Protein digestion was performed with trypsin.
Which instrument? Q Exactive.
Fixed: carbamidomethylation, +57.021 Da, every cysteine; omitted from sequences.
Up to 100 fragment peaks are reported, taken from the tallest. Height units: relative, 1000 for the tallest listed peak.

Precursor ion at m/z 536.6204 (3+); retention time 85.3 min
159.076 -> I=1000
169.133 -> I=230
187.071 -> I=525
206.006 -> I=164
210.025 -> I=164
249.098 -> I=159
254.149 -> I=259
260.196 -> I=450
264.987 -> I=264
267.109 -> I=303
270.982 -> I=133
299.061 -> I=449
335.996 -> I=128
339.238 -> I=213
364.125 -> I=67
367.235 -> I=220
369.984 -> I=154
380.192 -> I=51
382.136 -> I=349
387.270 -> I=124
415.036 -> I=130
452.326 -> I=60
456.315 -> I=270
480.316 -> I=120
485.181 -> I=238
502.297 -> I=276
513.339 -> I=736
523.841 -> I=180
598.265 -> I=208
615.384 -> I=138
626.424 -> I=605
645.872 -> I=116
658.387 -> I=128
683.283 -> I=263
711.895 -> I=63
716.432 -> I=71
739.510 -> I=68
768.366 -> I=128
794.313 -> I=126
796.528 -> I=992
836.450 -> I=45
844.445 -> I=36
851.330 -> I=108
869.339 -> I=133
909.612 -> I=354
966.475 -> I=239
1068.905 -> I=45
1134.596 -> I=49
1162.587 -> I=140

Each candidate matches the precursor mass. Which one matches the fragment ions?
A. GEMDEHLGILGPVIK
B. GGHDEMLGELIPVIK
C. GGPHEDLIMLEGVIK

Option A. The b and y ion matches total 11 for A, 2 for B and 1 for C.

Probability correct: 0.99
Explained peaks:
ion	m/z
y2	260.196
y4	456.315
y5	513.339
y6	626.424
y7	739.510
y8	796.528
y9	909.612
y10^2	523.841
y12^2	645.872
b2	187.071
b8	869.339
b7-18	794.313
b8-18	851.330
a2	159.076
internal-EH-18	249.098
internal-GPV	254.149
internal-EH	267.109
internal-DEH-18	364.125
internal-LGPV	367.235
internal-EHL	380.192
internal-DEH	382.136